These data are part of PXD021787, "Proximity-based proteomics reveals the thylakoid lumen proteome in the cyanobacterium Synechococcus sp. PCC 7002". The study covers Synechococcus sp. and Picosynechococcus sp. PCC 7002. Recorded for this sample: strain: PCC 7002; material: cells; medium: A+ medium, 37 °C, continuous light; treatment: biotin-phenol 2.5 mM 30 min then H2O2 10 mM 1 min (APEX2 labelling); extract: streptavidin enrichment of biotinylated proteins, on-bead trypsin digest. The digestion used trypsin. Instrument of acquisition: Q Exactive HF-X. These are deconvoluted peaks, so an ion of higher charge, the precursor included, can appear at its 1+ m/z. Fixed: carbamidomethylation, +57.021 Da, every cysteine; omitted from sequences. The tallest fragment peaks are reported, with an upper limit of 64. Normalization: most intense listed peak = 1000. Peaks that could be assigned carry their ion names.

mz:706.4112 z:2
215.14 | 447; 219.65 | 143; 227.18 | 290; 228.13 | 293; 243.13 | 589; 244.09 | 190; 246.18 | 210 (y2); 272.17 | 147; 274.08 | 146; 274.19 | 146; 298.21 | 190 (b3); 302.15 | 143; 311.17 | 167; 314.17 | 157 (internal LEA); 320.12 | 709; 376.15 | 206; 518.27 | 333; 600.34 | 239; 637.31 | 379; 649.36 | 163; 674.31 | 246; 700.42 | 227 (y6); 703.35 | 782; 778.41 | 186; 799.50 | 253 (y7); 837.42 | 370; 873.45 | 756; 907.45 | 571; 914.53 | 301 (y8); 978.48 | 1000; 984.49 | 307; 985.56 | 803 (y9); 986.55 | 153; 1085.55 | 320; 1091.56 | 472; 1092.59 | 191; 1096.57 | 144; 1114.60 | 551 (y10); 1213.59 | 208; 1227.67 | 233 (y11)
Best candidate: ALLEADVNLQVVK 99%
Formula: C63H110N16O20 | Mass error: -0.3 ppm | Matched intensity: 22% | Bonds covered: 7 of 12 | From protein: Signal recognition particle protein (ffh, A0ABT6F1A2) | Protein positions: 37-49